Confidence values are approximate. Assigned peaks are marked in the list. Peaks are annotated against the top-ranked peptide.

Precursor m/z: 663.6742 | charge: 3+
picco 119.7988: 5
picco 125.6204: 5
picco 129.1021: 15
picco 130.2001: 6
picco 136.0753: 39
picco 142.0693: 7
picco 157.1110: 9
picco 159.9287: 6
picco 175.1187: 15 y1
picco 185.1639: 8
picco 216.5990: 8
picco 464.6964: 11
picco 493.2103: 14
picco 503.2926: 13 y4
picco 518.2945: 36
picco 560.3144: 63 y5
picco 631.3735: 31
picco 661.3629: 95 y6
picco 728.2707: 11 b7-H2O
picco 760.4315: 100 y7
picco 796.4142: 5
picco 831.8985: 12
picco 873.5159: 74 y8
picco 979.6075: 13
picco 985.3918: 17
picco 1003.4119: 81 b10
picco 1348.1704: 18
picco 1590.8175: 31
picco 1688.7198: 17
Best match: NPM[+15.9949]DGSQVTGIIVTGTINR
Confidence in the match: 90%
Not ruled out: none found
Mods: oxidation on M3 | Molecular formula: C82H141N25O30S | Theoretical neutral mass: 1987.9997 Da

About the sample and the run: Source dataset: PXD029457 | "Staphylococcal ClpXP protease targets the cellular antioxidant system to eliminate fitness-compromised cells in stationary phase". Organism(s): Staphylococcus aureus. Digested with trypsin. Which instrument? Orbitrap Fusion Lumos.